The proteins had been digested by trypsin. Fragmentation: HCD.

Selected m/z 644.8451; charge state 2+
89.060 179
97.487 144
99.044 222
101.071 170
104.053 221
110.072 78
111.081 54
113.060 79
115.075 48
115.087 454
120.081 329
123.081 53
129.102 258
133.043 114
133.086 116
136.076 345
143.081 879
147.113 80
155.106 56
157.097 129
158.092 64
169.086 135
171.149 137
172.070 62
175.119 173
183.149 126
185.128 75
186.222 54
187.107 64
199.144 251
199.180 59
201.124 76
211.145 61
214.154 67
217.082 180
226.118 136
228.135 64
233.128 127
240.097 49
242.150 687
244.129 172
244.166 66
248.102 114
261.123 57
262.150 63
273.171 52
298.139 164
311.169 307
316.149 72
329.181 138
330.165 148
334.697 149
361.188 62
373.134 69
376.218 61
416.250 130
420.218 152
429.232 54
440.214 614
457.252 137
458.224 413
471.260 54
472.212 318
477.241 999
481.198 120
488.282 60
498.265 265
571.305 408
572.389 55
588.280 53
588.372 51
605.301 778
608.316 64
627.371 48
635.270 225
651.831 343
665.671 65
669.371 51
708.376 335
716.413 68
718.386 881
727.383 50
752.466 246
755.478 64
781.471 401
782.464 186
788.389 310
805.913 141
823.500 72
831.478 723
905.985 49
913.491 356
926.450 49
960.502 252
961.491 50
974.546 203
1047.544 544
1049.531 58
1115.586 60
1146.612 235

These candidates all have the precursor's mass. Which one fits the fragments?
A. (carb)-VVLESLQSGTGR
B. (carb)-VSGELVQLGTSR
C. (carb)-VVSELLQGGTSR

C, i.e. (carb)-VVSELLQGGTSR.

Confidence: near certain, 99%
Peak labels: Q immonium (101.071), a1 (115.087), b1 (143.081), y1-17 (158.092), y1 (175.119), internal VS (187.107), a2 (214.154), internal SE (217.082), b2 (242.150), y2 (262.150), internal VSE-18 (298.139), b3-18 (311.169), internal VSE (316.149), b3 (329.181), internal SEL (330.165), y4 (420.218), internal VSEL (429.232), b4-18 (440.214), b4 (458.224), y5 (477.241), b5 (571.305), y6-17 (588.280), y6 (605.301), y7 (718.386), y9 (960.502), y10 (1047.544), y11 (1146.612)